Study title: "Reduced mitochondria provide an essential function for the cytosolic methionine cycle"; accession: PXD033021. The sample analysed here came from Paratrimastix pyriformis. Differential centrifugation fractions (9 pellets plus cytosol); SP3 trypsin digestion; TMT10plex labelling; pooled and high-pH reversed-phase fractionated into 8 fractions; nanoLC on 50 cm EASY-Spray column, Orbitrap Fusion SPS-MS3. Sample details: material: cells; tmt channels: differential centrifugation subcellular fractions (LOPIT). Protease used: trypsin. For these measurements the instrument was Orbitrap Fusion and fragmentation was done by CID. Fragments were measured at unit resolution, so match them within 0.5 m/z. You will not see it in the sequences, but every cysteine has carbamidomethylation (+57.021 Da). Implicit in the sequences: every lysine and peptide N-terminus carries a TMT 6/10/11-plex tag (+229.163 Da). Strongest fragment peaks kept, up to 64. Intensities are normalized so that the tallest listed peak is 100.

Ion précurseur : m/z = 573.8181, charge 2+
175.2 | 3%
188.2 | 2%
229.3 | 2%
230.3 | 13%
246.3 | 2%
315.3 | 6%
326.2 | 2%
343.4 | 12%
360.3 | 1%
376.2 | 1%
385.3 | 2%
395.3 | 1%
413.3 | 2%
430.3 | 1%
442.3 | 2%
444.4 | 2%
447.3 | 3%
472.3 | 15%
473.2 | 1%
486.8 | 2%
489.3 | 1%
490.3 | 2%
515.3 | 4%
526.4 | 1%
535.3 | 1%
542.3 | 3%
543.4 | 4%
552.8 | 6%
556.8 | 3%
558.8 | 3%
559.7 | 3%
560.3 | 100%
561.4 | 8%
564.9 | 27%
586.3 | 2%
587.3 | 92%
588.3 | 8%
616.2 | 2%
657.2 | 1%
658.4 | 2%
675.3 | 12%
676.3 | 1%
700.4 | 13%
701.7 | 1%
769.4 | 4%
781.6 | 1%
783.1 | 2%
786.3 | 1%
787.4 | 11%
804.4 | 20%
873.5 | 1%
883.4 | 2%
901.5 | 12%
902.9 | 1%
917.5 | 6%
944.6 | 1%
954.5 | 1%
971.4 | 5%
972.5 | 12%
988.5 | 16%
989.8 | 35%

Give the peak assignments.
175.2 -> y1 | 229.3 -> y2-NH3 | 315.3 -> a1 | 343.4 -> b1 | 444.4 -> a2 | 447.3 -> y4 | 472.3 -> b2 | 473.2 -> b2+i | 542.3 -> y5-H2O | 543.4 -> y5-NH3 | 560.3 -> y5 | 561.4 -> y5+i | 564.9 -> precursor-H2O(2+) | 587.3 -> b3 | 588.3 -> b3+i | 675.3 -> y6 | 676.3 -> y6+i | 700.4 -> b4 | 769.4 -> b5-H2O | 787.4 -> b5 | 804.4 -> y7 | 883.4 -> b6-H2O | 901.5 -> b6 | 972.5 -> b7

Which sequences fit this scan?
* IEDLSNAR: 99%

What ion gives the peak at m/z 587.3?
The peak at m/z 587.3 is assigned to b3, which represents the first 3 residues (IED), charge 1+.

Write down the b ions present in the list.
b1, b2, b3, b4, b5, b6 and b7.